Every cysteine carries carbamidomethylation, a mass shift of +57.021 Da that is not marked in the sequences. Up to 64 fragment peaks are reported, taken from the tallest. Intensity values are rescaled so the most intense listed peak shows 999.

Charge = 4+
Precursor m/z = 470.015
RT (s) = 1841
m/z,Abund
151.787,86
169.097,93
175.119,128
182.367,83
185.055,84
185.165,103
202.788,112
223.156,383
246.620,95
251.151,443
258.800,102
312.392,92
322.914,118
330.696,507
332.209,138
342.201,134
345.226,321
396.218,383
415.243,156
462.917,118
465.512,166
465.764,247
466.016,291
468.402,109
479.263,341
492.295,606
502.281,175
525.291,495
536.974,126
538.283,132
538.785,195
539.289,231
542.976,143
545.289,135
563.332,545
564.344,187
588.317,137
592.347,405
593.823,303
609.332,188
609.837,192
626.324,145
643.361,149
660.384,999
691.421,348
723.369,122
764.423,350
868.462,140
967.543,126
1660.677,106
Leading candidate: HLVELVHSSSKPAFLGR
Estimated probability: 0.99
Modified residues: none
Chemical formula: C85H137N25O23
Calculated monoisotopic mass: 1876.0319 Da
Matched intensity: 73%
Backbone bonds with an ion: 12 of 16
From protein: L-glutamate gamma-semialdehyde dehydrogenase (rocA1, A0A0D8FXG3)
Residues: 70-86
Measured neutral mass: 1876.031 Da
Order taken from the database: H1-L2, L15-G16
Interpreted peaks:
- 169.097: int PA
- 175.119: y1
- 223.156: a2
- 251.151: b2
- 330.696: y6^2
- 332.209: b3-H2O
- 342.201: int LVE
- 345.226: y3
- 396.218: y11^3
- 465.512: precursor-H2O^4
- 465.764: precursor-NH3^4
- 466.016: precursor-NH3^4 iso1
- 479.263: b4
- 492.295: y4
- 525.291: y10^2
- 542.976: y15^3
- 545.289: b10^2
- 563.332: y5
- 592.347: b5
- 593.823: y11^2
- 609.332: b11^2
- 609.837: b11^2 iso1
- 643.361: y12^2
- 660.384: y6
- 691.421: b6
- 764.423: y14^2

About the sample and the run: Taxon: Ferrimicrobium acidiphilum DSM 19497. Recorded for this sample: strain: DSM 19497; material: cells. Digestion was done with trypsin. Acquisition: HCD on Orbitrap Fusion.